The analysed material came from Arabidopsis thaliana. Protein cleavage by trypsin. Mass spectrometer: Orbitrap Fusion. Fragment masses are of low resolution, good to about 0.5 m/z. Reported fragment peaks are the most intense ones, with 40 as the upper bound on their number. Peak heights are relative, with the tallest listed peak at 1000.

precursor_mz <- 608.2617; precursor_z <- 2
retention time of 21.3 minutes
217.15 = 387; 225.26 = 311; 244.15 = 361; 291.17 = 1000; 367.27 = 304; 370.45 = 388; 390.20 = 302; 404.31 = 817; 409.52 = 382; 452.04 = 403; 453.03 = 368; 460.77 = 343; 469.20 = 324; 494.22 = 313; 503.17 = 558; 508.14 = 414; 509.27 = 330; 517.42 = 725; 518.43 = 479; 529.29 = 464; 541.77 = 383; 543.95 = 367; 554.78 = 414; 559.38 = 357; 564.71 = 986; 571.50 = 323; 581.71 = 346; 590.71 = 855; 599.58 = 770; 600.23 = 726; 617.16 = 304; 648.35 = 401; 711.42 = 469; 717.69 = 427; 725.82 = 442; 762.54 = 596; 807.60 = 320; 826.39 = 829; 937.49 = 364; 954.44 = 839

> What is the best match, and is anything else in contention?
FNQDM(ox)C(cam)LSGK
Estimated confidence: confident, 99%

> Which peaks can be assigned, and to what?
y3 291.17; y4 404.31; y6 711.42; y7 826.39; y8 954.44; b3 390.20; b2-H2O 244.15; p-H2O²⁺ 599.58

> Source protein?
MACPF domain-containing protein NSL1 (NSL1, Q9SGN6), residues 96 to 105 (not unique: other genes encoding it, 1).

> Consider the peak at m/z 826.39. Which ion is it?
m/z 826.39 is labelled y7, which refers to the last 7 residues (DMCLSGK), charge 1+.

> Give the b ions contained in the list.
b3.

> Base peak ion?
Ion: y3. m/z: 291.17. Corresponds to the last 3 residues (SGK), charge 1+.